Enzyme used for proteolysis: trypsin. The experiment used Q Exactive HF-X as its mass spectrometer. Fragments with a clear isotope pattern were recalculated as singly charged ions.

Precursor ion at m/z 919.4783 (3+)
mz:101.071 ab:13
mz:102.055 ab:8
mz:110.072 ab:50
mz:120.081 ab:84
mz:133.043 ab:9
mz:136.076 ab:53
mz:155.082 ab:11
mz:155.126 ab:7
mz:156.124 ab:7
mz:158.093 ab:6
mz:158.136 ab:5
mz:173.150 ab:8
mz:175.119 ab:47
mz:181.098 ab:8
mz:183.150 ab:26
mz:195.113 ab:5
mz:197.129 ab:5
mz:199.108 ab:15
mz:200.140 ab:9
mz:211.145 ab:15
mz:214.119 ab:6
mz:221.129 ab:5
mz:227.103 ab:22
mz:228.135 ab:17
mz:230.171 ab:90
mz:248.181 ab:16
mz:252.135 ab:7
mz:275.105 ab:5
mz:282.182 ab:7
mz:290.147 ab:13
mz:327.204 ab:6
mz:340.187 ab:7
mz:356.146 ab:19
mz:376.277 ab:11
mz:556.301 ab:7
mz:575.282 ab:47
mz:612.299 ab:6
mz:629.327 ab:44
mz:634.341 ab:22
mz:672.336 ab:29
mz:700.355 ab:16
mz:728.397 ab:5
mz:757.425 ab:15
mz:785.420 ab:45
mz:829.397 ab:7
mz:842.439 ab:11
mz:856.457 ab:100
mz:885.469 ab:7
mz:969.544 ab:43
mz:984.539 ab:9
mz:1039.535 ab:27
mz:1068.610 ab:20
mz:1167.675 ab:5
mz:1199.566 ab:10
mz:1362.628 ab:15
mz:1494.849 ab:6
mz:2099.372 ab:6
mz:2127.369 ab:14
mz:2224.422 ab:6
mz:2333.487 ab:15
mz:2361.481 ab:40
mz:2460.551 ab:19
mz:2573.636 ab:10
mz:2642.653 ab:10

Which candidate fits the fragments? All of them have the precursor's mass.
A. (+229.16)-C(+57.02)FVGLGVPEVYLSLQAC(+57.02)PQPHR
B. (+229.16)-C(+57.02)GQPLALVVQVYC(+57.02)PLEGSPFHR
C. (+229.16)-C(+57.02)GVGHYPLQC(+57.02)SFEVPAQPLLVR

B, namely (+229.16)-C(+57.02)GQPLALVVQVYC(+57.02)PLEGSPFHR.

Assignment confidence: 99%
Assignments: Q immonium = 101.071; E immonium = 102.055; H immonium = 110.072; F immonium = 120.081; C(cam) immonium = 133.043; Y immonium = 136.076; y1-NH3 = 158.093; y1 = 175.119; internal PL-CO = 183.150; internal VQ-CO = 200.140; internal PL = 211.145; internal VQ = 228.135; intact tag = 230.171; internal PLA = 282.182; internal VVQ = 327.204; internal PLE = 340.187; y4 = 556.301; b3 = 575.282; b4 = 672.336; y6 = 700.355; a5 = 757.425; b5 = 785.420; y7 = 829.397; b6 = 856.457; b7 = 969.544; y9 = 1039.535; b8 = 1068.610; b9 = 1167.675; y10 = 1199.566; y11 = 1362.628